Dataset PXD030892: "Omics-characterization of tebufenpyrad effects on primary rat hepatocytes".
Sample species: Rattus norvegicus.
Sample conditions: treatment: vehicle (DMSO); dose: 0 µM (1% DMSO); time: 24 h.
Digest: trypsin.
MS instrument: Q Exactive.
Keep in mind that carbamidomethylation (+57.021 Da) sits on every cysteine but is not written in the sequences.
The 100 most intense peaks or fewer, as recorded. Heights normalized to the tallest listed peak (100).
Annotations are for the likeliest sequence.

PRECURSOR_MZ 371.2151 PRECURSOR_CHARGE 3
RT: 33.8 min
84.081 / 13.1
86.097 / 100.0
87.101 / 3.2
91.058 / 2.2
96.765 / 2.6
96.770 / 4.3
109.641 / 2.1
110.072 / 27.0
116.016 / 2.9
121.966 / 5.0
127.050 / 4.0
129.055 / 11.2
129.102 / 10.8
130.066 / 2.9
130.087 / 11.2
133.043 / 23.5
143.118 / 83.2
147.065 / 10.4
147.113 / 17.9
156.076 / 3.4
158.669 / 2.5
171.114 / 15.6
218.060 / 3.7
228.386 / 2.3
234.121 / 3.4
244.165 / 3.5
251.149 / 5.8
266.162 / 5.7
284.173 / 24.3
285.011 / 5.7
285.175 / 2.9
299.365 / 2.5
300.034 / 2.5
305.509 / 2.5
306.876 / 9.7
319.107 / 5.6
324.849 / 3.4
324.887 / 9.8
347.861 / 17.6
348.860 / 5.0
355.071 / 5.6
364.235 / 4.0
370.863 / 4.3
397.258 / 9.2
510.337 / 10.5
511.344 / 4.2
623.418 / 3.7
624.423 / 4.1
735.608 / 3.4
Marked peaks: 147.113 is y1 | 284.173 is y2 | 397.258 is y3 | 510.337 is y4 | 623.418 is y5 | 171.114 is b2 | 129.102 is y1-18 | 130.087 is y1-17 | 266.162 is y2-18 | 143.118 is a2 | 218.060 is internal CG | 251.149 is internal IH | 319.107 is internal CGT | 364.235 is internal LIH | 84.081 is K-17 immonium | 86.097 is L/I immonium | 110.072 is H immonium | 133.043 is C(cam) immonium | 87.101 is L/I immonium+i | 285.175 is y2+i | 511.344 is y4+i
Peptide: GLCGTILIHK
Probability correct: 99%
Elemental formula: C49H86N14O13S
Precursor mass error: +1.4 ppm
Share of listed intensity explained: 73%
Bond coverage: 6 of 9
Protein match: Triokinase/FMN cyclase (Tkfc, Q4KLZ6)
Residues: 153-162
Residues whose order the peaks leave open: G1-L2, C3-T5